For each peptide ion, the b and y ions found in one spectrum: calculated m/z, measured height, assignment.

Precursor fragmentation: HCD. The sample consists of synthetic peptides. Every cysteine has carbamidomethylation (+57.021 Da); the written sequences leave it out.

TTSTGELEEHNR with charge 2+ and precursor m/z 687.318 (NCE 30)
- 203.103 | 0.581 "b2"
- 289.162 | 0.260 "y2"
- 426.221 | 0.178 "y3"
- 542.755 | 0.199 "y9++"
- 555.263 | 0.385 "y4"
- 586.271 | 1.000 "y10++"
- 636.794 | 0.492 "y11++"
- 684.306 | 0.557 "y5"
- 797.390 | 0.651 "y6"
- 983.454 | 0.816 "y8"
- 1084.502 | 0.468 "y9"
- 1171.534 | 0.880 "y10"

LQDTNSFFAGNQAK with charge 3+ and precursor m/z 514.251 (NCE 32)
- 147.113 | 0.264 "y1"
- 218.150 | 0.080 "y2"
- 242.150 | 0.172 "b2"
- 294.659 | 0.055 "y6++"
- 346.208 | 0.071 "y3"
- 368.193 | 0.059 "y7++"
- 460.251 | 0.066 "y4"
- 517.273 | 0.723 "y5"
- 572.267 | 0.084 "b5"
- 588.310 | 1.000 "y6"
- 659.299 | 0.257 "b6"
- 735.378 | 0.938 "y7"
- 882.447 | 0.046 "y8"
- 969.479 | 0.031 "y9"

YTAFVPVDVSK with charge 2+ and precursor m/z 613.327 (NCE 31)
- 147.113 | 0.107 "y1"
- 234.145 | 0.027 "y2"
- 265.118 | 0.165 "b2"
- 322.684 | 0.041 "y6++"
- 333.213 | 0.064 "y3"
- 336.155 | 0.064 "b3"
- 448.240 | 0.085 "y4"
- 483.224 | 0.064 "b4"
- 547.309 | 0.016 "y5"
- 644.361 | 1.000 "y6"
- 743.430 | 0.276 "y7"
- 890.498 | 0.234 "y8"
- 961.535 | 0.382 "y9"
- 1062.583 | 0.054 "y10"

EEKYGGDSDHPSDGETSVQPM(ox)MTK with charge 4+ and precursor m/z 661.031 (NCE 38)
- 147.113 | 0.166 "y1"
- 248.160 | 0.156 "y2"
- 259.092 | 0.079 "b2"
- 312.148 | 0.143 "y5++"
- 379.201 | 0.101 "y3"
- 387.187 | 0.049 "b3"
- 526.236 | 0.129 "y4"
- 550.251 | 0.150 "b4"
- 623.289 | 1.000 "y5"
- 709.279 | 0.066 "b13++"
- 737.789 | 0.076 "b14++"
- 751.348 | 0.127 "y6"
- 779.321 | 0.043 "b7"
- 802.311 | 0.132 "b15++"
- 850.416 | 0.067 "y7"
- 1118.438 | 0.102 "b10"

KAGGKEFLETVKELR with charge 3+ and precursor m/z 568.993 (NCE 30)
- 175.119 | 0.187 "y1"
- 200.139 | 0.090 "b2"
- 257.161 | 0.015 "b3"
- 273.174 | 0.068 "y4++"
- 288.203 | 0.483 "y2"
- 314.182 | 0.053 "b4"
- 322.708 | 0.083 "y5++"
- 359.698 | 0.054 "b7++"
- 373.232 | 0.271 "y6++"
- 416.240 | 0.087 "b8++"
- 417.246 | 0.234 "y3"
- 437.753 | 0.101 "y7++"
- 442.277 | 0.052 "b5"
- 480.761 | 0.088 "b9++"
- 494.295 | 0.083 "y8++"
- 531.285 | 0.116 "b10++"
- 545.341 | 0.627 "y4"
- 567.830 | 0.119 "y9++"
- 571.320 | 0.047 "b6"
- 580.819 | 0.063 "b11++"
- 632.351 | 0.138 "y10++"
- 644.409 | 0.284 "y5"
- 644.867 | 0.024 "b12++"
- 696.398 | 0.072 "y11++"
- 709.388 | 0.162 "b13++"
- 718.388 | 0.068 "b7"
- 724.909 | 0.076 "y12++"
- 745.457 | 0.425 "y6"
- 753.420 | 0.671 "y13++"
- 765.930 | 0.022 "b14++"
- 788.938 | 1.000 "y14++"
- 831.472 | 0.050 "b8"
- 874.499 | 0.335 "y7"
- 960.515 | 0.078 "b9"
- 987.583 | 0.132 "y8"
- 1061.563 | 0.032 "b10"
- 1134.652 | 0.090 "y9"
- 1160.631 | 0.024 "b11"
- 1263.694 | 0.059 "y10"

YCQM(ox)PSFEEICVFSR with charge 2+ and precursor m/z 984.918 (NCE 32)
- 175.119 | 0.024 "y1"
- 262.151 | 0.017 "y2"
- 324.101 | 0.178 "b2"
- 409.219 | 0.119 "y3"
- 452.160 | 0.211 "b3"
- 599.195 | 0.101 "b4"
- 668.318 | 0.118 "y5"
- 685.824 | 0.062 "y11++"
- 781.403 | 0.099 "y6"
- 910.445 | 0.104 "y7"
- 1039.488 | 0.121 "y8"
- 1186.556 | 0.096 "y9"
- 1273.588 | 0.108 "y10"
- 1370.641 | 1.000 "y11"
- 1517.676 | 0.036 "y12"